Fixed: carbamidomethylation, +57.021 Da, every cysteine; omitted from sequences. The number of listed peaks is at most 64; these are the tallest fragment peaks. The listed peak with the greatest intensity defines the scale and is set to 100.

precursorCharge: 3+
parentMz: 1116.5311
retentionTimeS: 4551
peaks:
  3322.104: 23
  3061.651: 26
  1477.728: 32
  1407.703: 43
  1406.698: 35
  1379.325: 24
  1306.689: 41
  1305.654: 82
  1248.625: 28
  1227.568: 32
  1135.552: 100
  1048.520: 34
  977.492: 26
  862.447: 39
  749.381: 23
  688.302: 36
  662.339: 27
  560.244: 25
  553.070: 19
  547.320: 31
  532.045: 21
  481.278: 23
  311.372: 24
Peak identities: 547.320 -> y5, 662.339 -> y6, 749.381 -> y7, 862.447 -> y8, 977.492 -> y9, 1048.520 -> y10, 1135.552 -> y11, 1248.625 -> y12, 1305.654 -> y13, 1406.698 -> y14, 1477.728 -> y15, 560.244 -> b5, 688.302 -> b6, 1227.568 -> b11, 1407.703 -> y14 M+1
ID: NPANYQPVVDEINSSGGQATGISADLSDTTGIR
Reliability: 90%
Formula: C139H223N41O55 | Calculated monoisotopic mass: 3346.5913 Da | Matched intensity: 75% | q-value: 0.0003 | Protein match: Oxidoreductase (ASPBRDRAFT_202264, A0A1L9UZY0) | Position in protein: 36-68 | Precursor neutral mass: 3346.571 Da

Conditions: The sample derives from Aspergillus brasiliensis CBS 101740. Proteins briefly migrated in SDS-PAGE, excised as a single band, cysteines alkylated, trypsin digested; label-free LC-MS/MS on a Q Exactive HF. Protein digestion was performed with trypsin. MS used: Q Exactive HF.